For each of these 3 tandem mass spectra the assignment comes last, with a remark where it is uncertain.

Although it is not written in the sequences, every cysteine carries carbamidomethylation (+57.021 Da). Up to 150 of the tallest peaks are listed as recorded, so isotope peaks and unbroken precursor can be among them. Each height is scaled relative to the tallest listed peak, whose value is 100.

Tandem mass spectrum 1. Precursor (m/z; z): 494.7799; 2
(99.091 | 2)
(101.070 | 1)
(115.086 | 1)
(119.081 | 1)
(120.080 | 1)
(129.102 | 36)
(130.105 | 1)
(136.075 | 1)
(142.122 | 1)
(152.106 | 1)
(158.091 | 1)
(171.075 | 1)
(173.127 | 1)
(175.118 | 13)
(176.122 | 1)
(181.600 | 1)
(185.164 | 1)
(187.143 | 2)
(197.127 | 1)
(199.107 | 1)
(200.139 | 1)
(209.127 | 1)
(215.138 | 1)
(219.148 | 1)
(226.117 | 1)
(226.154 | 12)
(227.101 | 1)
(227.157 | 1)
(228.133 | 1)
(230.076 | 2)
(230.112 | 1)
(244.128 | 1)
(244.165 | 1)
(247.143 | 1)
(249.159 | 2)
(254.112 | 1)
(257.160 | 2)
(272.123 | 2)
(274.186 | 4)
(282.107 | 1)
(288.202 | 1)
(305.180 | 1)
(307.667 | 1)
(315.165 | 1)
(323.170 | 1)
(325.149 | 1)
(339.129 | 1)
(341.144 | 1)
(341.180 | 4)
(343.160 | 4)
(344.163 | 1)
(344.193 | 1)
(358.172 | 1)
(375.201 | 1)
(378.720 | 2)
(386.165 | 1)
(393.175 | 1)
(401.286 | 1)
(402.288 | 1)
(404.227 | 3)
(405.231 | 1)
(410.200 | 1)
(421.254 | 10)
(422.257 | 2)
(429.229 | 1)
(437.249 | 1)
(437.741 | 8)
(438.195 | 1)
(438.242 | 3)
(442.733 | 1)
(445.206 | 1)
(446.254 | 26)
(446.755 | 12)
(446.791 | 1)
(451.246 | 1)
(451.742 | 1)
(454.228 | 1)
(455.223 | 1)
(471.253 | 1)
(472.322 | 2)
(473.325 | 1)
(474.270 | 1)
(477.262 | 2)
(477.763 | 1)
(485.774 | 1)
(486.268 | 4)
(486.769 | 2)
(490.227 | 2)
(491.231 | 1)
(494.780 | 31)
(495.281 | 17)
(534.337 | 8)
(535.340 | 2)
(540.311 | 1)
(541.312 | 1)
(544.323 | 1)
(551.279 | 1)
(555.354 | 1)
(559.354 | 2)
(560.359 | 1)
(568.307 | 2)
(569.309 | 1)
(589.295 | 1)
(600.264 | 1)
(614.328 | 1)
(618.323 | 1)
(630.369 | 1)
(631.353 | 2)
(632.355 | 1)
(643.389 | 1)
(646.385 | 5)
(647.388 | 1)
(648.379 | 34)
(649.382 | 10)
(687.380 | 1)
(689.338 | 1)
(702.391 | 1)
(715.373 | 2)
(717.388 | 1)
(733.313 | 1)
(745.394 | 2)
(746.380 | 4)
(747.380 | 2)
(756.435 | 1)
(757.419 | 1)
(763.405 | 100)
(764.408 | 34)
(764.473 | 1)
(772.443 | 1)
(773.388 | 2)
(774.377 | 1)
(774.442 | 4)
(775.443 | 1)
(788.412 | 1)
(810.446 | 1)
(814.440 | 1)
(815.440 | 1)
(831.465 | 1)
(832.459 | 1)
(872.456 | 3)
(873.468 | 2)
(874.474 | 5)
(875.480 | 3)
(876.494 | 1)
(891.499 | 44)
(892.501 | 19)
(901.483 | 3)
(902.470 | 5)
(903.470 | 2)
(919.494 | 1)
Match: PKDNLFVR, 99%
Precursor error: -5.0 ppm
Cleavages seen: 7 of 7
Specificity: one end was not made by the enzyme
Order not fixed by the main ion series: none
Matched peaks:
* 175.118 = y1
* 274.186 = y2
* 421.254 = y3
* 534.337 = y4
* 648.379 = y5
* 763.405 = y6
* 891.499 = y7
* 446.254 = y7 2+
* 226.154 = b2
* 341.180 = b3
* 455.223 = b4
* 568.307 = b5
* 715.373 = b6
* 814.440 = b7
* 158.091 = y1-NH3
* 257.160 = y2-NH3
* 404.227 = y3-NH3
* 631.353 = y5-NH3
* 745.394 = y6-H2O
* 746.380 = y6-NH3
* 874.474 = y7-NH3
* 437.249 = y7-H2O 2+
* 437.741 = y7-NH3 2+
* 209.127 = b2-NH3
* 323.170 = b3-H2O
* 438.195 = b4-NH3
* 551.279 = b5-NH3
* 540.311 = a5
* 687.380 = a6
* 485.774 = precursor-H2O 2+
* 486.268 = precursor-NH3 2+
* 494.780 = precursor 2+
* 200.139 = internal NL-CO
* 219.148 = internal FV-CO
* 228.133 = internal NL
* 230.076 = internal DN
* 244.128 = internal KD
* 247.143 = internal FV
* 343.160 = internal DNL
* 358.172 = internal KDN
* 375.201 = internal NLF
* 471.253 = internal KDNL
* 474.270 = internal NLFV
* 490.227 = internal DNLF
* 120.080 = immonium F
* 176.122 = y1 M+1
* 227.157 = b2 M+1
* 344.163 = internal DNL M+1
* 405.231 = y3-NH3 M+1
* 422.257 = y3 M+1
* 438.242 = y7-NH3 2+ M+1
* 446.755 = y7 2+ M+1
* 486.769 = precursor-NH3 2+ M+1
* 491.231 = internal DNLF M+1
* 495.281 = precursor 2+ M+1
* 535.340 = y4 M+1
* 541.312 = a5 M+1
* 569.309 = b5 M+1
* 632.355 = y5-NH3 M+1
* 649.382 = y5 M+1
* 747.380 = y6-NH3 M+1
* 764.408 = y6 M+1
* 815.440 = b7 M+1
* 875.480 = y7-NH3 M+1
* 892.501 = y7 M+1

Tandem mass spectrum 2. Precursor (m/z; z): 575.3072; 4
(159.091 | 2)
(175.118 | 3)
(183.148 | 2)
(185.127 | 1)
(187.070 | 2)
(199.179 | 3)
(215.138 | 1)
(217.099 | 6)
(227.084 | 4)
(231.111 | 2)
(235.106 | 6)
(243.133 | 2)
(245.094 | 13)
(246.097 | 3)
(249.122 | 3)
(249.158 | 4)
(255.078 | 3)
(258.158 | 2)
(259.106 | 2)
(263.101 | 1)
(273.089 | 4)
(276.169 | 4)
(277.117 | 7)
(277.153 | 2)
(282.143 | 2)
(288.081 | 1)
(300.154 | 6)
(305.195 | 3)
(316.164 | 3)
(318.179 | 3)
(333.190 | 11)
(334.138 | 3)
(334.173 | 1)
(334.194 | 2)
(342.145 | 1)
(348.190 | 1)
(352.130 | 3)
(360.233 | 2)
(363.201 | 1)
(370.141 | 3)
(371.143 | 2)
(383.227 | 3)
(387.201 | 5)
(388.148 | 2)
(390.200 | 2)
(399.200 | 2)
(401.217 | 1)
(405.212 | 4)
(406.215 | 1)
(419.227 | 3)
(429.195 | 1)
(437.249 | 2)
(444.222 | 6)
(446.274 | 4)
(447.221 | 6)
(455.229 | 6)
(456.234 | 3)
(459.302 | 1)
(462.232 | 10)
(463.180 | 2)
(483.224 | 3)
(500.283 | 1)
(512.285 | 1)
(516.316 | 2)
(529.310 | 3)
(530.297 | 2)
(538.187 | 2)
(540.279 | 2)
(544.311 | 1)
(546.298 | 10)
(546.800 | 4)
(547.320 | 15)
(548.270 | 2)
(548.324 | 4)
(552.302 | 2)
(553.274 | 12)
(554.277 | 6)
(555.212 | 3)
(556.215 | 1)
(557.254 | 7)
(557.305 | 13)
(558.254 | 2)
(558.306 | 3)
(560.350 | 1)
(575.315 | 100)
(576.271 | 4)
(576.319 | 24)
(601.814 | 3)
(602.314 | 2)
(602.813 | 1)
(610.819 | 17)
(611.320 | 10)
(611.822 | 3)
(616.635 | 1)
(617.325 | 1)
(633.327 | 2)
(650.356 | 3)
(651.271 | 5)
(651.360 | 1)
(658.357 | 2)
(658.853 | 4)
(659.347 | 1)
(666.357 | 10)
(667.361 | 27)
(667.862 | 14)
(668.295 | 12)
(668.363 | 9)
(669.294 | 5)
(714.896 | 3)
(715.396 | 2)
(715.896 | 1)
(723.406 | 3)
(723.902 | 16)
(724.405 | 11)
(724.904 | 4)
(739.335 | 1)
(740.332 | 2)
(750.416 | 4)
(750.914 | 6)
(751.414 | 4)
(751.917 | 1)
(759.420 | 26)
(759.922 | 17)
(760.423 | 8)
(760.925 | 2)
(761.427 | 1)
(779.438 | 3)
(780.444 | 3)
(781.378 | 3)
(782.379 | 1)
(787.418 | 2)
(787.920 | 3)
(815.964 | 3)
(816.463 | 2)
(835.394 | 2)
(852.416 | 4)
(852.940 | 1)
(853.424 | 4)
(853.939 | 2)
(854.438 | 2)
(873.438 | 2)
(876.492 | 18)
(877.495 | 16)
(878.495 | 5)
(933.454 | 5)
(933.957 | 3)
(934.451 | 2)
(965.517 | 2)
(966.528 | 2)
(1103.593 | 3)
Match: GNT[-18.0106]GENLLALLEGRLDNVVYR, 55% or GNTGE[-18.0106]NLLALLEGRLDNVVYR, 30%
Localization is not certain.
Matched peaks, assuming the first:
* 175.118 = y1
* 437.249 = y3
* 650.356 = y5
* 546.298 = y9 2+
* 610.819 = y10 2+
* 667.361 = y11 2+
* 723.902 = y12 2+
* 759.420 = y13 2+
* 815.964 = y14 2+
* 544.311 = y14 3+
* 555.212 = b6
* 668.295 = b7
* 781.378 = b8
* 852.416 = b9
* 633.327 = y5-NH3
* 601.814 = y10-H2O 2+
* 658.357 = y11-H2O 2+
* 658.853 = y11-NH3 2+
* 714.896 = y12-H2O 2+
* 750.416 = y13-H2O 2+
* 750.914 = y13-NH3 2+
* 538.187 = b6-NH3
* 651.271 = b7-NH3
* 835.394 = b9-NH3
* 873.438 = b17-NH3 2+
* 282.143 = internal LEG-H2O
* 300.154 = internal LEG
* 546.800 = y9 2+ M+1
* 556.215 = b6 M+1
* 602.314 = y10-H2O 2+ M+1
* 602.813 = y10-H2O 2+ M+2
* 611.320 = y10 2+ M+1
* 611.822 = y10 2+ M+2
* 651.360 = y5 M+1
* 667.862 = y11 2+ M+1
* 668.363 = y11 2+ M+2
* 669.294 = b7 M+1
* 715.396 = y12-H2O 2+ M+1
* 715.896 = y12-H2O 2+ M+2
* 724.405 = y12 2+ M+1
* 724.904 = y12 2+ M+2
* 751.414 = y13-NH3 2+ M+1
* 751.917 = y13-NH3 2+ M+2
* 759.922 = y13 2+ M+1
* 760.423 = y13 2+ M+2
* 760.925 = y13 2+ M+3
* 782.379 = b8 M+1
* 816.463 = y14 2+ M+1
* 853.424 = b9 M+1

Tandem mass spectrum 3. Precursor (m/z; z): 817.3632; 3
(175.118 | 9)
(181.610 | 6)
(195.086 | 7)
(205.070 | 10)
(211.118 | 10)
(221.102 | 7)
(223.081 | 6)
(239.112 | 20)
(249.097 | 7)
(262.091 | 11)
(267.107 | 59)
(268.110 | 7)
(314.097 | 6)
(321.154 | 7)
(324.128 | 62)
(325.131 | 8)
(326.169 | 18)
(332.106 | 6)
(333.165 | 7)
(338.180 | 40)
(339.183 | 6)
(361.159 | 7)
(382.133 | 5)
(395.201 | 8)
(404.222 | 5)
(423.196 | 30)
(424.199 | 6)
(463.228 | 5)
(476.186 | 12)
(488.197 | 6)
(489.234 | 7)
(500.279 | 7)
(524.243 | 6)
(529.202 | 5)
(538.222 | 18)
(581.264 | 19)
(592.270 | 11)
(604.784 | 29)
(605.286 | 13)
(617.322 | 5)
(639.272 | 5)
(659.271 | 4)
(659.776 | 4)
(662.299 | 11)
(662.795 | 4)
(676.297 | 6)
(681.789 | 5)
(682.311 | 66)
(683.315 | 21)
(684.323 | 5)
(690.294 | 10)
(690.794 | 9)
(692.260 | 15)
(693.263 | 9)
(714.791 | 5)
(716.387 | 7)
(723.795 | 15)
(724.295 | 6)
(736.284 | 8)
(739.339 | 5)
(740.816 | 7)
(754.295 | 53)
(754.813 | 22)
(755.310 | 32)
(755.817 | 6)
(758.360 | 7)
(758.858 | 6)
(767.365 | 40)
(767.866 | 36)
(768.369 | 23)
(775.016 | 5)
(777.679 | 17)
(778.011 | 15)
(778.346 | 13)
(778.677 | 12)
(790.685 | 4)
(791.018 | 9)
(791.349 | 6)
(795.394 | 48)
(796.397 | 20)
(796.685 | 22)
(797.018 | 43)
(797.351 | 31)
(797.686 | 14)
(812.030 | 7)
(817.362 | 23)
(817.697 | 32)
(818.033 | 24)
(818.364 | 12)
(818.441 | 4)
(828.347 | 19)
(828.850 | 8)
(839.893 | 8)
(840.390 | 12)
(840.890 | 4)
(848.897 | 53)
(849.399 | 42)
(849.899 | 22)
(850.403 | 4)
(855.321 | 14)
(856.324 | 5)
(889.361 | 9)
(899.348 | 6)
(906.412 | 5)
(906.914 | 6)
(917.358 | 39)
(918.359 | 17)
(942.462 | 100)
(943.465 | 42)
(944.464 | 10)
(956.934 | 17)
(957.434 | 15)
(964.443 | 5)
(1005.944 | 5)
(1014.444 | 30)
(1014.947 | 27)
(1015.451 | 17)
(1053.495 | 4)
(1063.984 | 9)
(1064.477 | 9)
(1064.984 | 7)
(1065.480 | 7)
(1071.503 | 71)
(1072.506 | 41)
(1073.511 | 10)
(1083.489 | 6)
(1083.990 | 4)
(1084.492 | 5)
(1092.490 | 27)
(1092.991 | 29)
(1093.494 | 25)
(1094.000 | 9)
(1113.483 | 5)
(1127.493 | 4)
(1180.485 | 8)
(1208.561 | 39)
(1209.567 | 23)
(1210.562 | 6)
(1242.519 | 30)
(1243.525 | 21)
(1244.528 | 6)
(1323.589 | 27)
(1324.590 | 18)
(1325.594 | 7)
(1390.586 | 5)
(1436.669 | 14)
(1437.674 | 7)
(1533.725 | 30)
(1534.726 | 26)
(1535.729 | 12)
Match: [+27.9949]-THGVDTDYPLDHEFITGGEYR, 55% or T[+27.9949]HGVDTDYPLDHEFITGGEYR, 30%
Localization is not certain.
Matched peaks, assuming the first:
* 175.118 = y1
* 338.180 = y2
* 524.243 = y4
* 581.264 = y5
* 682.311 = y6
* 795.394 = y7
* 942.462 = y8
* 1071.503 = y9
* 1208.561 = y10
* 604.784 = y10 2+
* 1323.589 = y11
* 662.299 = y11 2+
* 1436.669 = y12
* 1533.725 = y13
* 767.365 = y13 2+
* 848.897 = y14 2+
* 906.412 = y15 2+
* 956.934 = y16 2+
* 1014.444 = y17 2+
* 1063.984 = y18 2+
* 1092.490 = y19 2+
* 267.107 = b2
* 324.128 = b3
* 423.196 = b4
* 538.222 = b5
* 639.272 = b6
* 754.295 = b7
* 917.358 = b8
* 1127.493 = b10
* 1242.519 = b11
* 690.294 = b12 2+
* 754.813 = b13 2+
* 828.347 = b14 2+
* 321.154 = y2-NH3
* 1053.495 = y9-H2O
* 758.360 = y13-H2O 2+
* 839.893 = y14-H2O 2+
* 840.390 = y14-NH3 2+
* 1083.489 = y19-H2O 2+
* 249.097 = b2-H2O
* 736.284 = b7-H2O
* 899.348 = b8-H2O
* 239.112 = a2
* 395.201 = a4
* 889.361 = a8
* 817.362 = precursor 3+
* 195.086 = internal HG
* 314.097 = internal DTD-H2O
* 326.169 = internal PLD
* 332.106 = internal DTD
* 382.133 = internal DHE
* 463.228 = internal PLDH
* 489.234 = internal DYPL
* 529.202 = internal DHEF
* 592.270 = internal PLDHE
* 739.339 = internal PLDHEF
* 268.110 = b2 M+1
* 325.131 = b3 M+1
* 339.183 = y2 M+1
* 424.199 = b4 M+1
* 605.286 = y10 2+ M+1
* 662.795 = y11 2+ M+1
* 683.315 = y6 M+1
* 684.323 = y6 M+2
* 690.794 = b12 2+ M+1
* 755.310 = b13 2+ M+1
* 755.817 = b13 2+ M+2
* 758.858 = y13-H2O 2+ M+1
* 767.866 = y13 2+ M+1
* 768.369 = y13 2+ M+2
* 796.397 = y7 M+1
* 817.697 = precursor 3+ M+1
* 818.033 = precursor 3+ M+2
* 818.364 = precursor 3+ M+3
* 828.850 = b14 2+ M+1
* 840.890 = y14-NH3 2+ M+1
* 849.399 = y14 2+ M+1
* 849.899 = y14 2+ M+2
* 850.403 = y14 2+ M+3
* 906.914 = y15 2+ M+1
* 918.359 = b8 M+1
* 943.465 = y8 M+1
* 944.464 = y8 M+2
* 957.434 = y16 2+ M+1
* 1014.947 = y17 2+ M+1
* 1015.451 = y17 2+ M+2
* 1064.477 = y18 2+ M+1
* 1064.984 = y18 2+ M+2
* 1065.480 = y18 2+ M+3
* 1072.506 = y9 M+1
* 1073.511 = y9 M+2
* 1083.990 = y19-H2O 2+ M+1
* 1084.492 = y19-H2O 2+ M+2
* 1092.991 = y19 2+ M+1
* 1093.494 = y19 2+ M+2
* 1094.000 = y19 2+ M+3
* 1209.567 = y10 M+1
* 1210.562 = y10 M+2
* 1243.525 = b11 M+1
* 1244.528 = b11 M+2
* 1324.590 = y11 M+1
* 1325.594 = y11 M+2
* 1437.674 = y12 M+1
* 1534.726 = y13 M+1
* 1535.729 = y13 M+2

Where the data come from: The protein sample was treated with trypsin for digestion. Instrument: Orbitrap Fusion Lumos, HCD.